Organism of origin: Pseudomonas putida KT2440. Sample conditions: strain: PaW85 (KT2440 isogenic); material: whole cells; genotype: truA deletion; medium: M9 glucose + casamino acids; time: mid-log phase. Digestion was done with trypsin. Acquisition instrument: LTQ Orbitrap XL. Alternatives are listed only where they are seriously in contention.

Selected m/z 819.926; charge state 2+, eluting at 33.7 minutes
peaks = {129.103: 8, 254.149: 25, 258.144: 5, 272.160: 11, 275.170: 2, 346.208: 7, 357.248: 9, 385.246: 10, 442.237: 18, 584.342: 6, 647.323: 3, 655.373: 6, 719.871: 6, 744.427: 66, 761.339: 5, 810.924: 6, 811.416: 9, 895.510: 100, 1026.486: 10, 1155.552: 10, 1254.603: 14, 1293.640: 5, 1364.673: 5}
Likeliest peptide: VTAIVEHKDANDAQK [very strong, 99%]
Modifications: none
Molecular formula: C69H115N21O25
Share of listed intensity explained: 40%
Taxon: Pseudomonas putida
Order taken from the database: V1-T2, V5-E6, H7-K8, D9-D12, Q14-K15
Fragment matches:
y2: 275.170
y3: 346.208
y7: 761.339
y9: 1026.486
y11: 1254.603
y13++: 719.871
b3: 272.160
b4: 385.246
b12: 1293.640
b12++: 647.323
b13: 1364.673
y1-H2O: 129.103
y2-NH3: 258.144
b3-H2O: 254.149
a4: 357.248
p-H2O++: 810.924
p-NH3++: 811.416